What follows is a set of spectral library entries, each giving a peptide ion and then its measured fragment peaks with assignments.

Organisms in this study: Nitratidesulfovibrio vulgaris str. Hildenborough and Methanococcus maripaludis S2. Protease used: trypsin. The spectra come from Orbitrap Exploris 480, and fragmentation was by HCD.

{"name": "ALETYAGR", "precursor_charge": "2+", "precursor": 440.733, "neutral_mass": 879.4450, "productMz": [102.056,110.072,112.087,115.087,116.071,120.081,129.103,136.076,143.119,147.113,156.113,157.109,157.134,158.093,164.120,166.062,175.120,185.129,209.104,209.140,215.117,215.142,220.109,232.141,237.136,271.178,288.205,303.179,308.172,326.170,358.147,363.731,376.152,390.203,391.221,396.715,401.288,412.257,423.231,432.223,432.780,433.268,454.280,466.242,482.276,494.240,530.330,567.287,573.339,595.360,621.337,629.398,644.376,678.323,680.447,696.335,708.446,711.299,726.455,734.371,752.388,781.429,782.445,823.510], "ab": [63,219,79,34,28,85,109,108,59,41,33,149,587,65,38,309,401,221,67,163,30,26,173,83,383,74,26,119,75,26,26,122,33,28,709,32,262,290,46,35,150,719,30,166,148,27,61,326,299,194,43,55,999,173,129,598,228,48,469,51,37,42,29,208], "label": ["imm. E","","imm. R-NH3","","","","","imm. Y","","","","y1-H2O","a2","y1-NH3","","","y1","b2","","","y2-NH3","","","y2","","","","y3","","","","","","","","","","","","precursor-NH3(2+)","","","","y4","","","","y5","","","","","","y6-H2O","","y6","","","","","","","",""]}
Match confidence: 99%

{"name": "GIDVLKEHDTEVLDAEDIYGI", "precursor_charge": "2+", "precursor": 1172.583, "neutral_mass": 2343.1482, "productMz": [104.498,110.072,129.103,136.076,143.118,171.113,221.092,229.093,277.155,285.135,286.140,316.114,352.188,357.214,385.209,429.198,431.141,470.298,498.296,544.226,619.309,643.290,654.852,657.314,668.840,707.295,725.384,755.433,782.898,818.417,855.389,873.397,882.939,892.487,931.447,940.452,941.468,952.477,983.002,987.994,996.995,1007.520,1008.506,1021.987,1078.529,1107.050,1107.534,1108.556,1158.679,1159.680,1163.133,1163.618,1166.558,1184.578,1237.609,1336.679,1372.773,1449.769,1495.708,1564.777,1565.802,1588.301,1635.860,1764.885], "ab": [38,40,66,100,53,32,43,43,35,53,142,74,118,65,135,47,106,34,67,154,71,35,33,46,105,30,112,62,272,114,37,30,115,55,106,999,30,41,93,56,177,71,35,33,97,51,31,35,59,107,47,140,39,34,99,195,31,134,58,89,37,30,34,33], "label": ["","imm. H","","imm. Y","a2","b2","int. YG","","int. IY","","b3","int. DAE","y3","a4","b4","int. LDAE","int. DAED","a5","b5","","b11(2+)","","","","b12(2+)","","b13(2+)","b7","b14(2+)","b15(2+)","","","b16(2+)","b8","b17-H2O(2+)","b17(2+)","","","","b18-H2O(2+)","b18(2+)","b9","","","b19(2+)","","","","","","","","","","b11","b12","","b13","","b14","","","","b16"]}
Match confidence: 99%

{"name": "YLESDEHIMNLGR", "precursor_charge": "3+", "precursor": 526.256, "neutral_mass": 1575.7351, "productMz": [102.056,110.072,119.050,136.062,136.076,147.045,175.119,185.166,215.139,221.104,223.157,232.141,243.135,245.077,249.102,249.161,251.152,267.110,277.156,314.101,332.111,345.222,382.138,420.731,441.177,459.270,461.157,469.169,476.246,485.252,512.266,542.766,552.208,570.213,577.276,580.201,582.260,586.283,590.189,590.310,598.211,601.284,632.793,641.798,650.804,665.290,683.300,689.846,693.290,698.339,703.394,707.346,711.296,712.308,797.440,824.367,840.453,841.469,842.327,956.384,969.497,1069.484,1084.524,1171.559], "ab": [35,95,35,15,999,20,41,26,41,15,19,66,43,18,23,591,17,44,114,27,26,39,21,194,16,137,17,48,75,90,26,56,45,49,20,68,21,286,19,523,102,16,42,353,503,18,46,20,45,26,368,250,87,24,22,29,174,42,14,16,47,15,34,43], "label": ["imm. E","imm. H","","","imm. Y","","y1","","int. LE-CO","","int. HI-CO","y2","int. LE","int. DE","","a2","int. HI","int. EH","b2","int. ESD-H2O","int. ESD","y3","int. DEH","y7(2+)","","y4","int. ESDE","int. SDEH","y8-H2O(2+)","y8(2+)","","y9(2+)","","","y10-H2O(2+)","","","y10(2+)","","y5","","","","y11-H2O(2+)","y11(2+)","","","","","y12-H2O(2+)","y6","y12(2+)","","","","","y7","","","","y8","","y9","y10"]}
Match confidence: 99%

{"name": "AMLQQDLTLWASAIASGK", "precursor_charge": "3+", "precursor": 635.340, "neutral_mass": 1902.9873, "productMz": [101.072,102.055,104.054,120.082,129.102,130.066,136.077,143.119,147.113,159.077,159.092,171.115,173.131,175.092,185.129,185.166,187.089,187.146,189.088,200.140,203.087,212.153,213.161,215.139,225.306,229.117,242.152,291.169,294.184,304.098,362.203,383.275,437.227,442.226,444.227,453.231,475.286,485.237,522.271,546.324,578.319,605.365,620.869,626.369,633.359,641.381,688.373,698.401,704.393,728.316,733.939,741.414,745.405,747.929,787.445,813.502,816.461,841.408,846.452,883.445,890.482,912.440,983.594,996.526], "ab": [122,145,291,272,584,159,161,159,126,173,999,158,115,150,97,218,95,107,106,116,184,97,119,109,107,119,103,205,170,158,224,111,199,101,104,100,167,99,100,266,213,118,208,120,793,113,195,864,797,573,125,169,179,275,147,296,123,251,121,306,557,196,199,260], "label": ["imm. Q","","imm. M","","y1-H2O","","","","y1","","imm. W","","","a2","","","","","","","b2","","","","","","","y3","","","y4","","y9-NH3(2+)","","b4","","y5","int. LQQD","","y6","","","","","y7","","","","y8","","","","","","","","","","","b8-H2O","y9","","","b9-H2O"]}
Match confidence: 99%